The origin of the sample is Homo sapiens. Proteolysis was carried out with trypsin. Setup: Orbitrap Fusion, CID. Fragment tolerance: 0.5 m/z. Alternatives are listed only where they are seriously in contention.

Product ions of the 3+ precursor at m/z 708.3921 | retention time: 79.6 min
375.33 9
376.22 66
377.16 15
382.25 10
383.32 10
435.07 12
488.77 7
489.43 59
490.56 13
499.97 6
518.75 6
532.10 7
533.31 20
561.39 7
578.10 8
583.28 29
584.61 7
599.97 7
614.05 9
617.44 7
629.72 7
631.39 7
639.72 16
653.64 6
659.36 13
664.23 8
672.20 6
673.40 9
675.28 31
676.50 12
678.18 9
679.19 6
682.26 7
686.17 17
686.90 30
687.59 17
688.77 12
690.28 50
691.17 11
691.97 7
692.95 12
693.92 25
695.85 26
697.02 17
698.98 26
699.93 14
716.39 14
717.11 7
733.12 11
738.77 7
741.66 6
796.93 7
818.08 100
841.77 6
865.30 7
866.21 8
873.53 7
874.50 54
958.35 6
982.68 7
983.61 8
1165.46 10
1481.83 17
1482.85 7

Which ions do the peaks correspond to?
376.22  y1 +K[+229.1629]
489.43  y2 +I
659.36  y3 +K[+42.0106]
716.39  y4 +G
958.35  y6 +LE
672.20  b4
873.53  b6 +SN
518.75  b7++ +Y
1165.46  b8 +E
583.28  b8++
639.72  b9++ +L
733.12  b11++ +EG
818.08  b12++ +K[+42.0106]
874.50  b13++ +I
377.16  y1 isotope
490.56  y2 isotope

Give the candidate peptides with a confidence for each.
- [+229.1629]-ALEESNYELEGK[+42.0106]IK[+229.1629]: 99%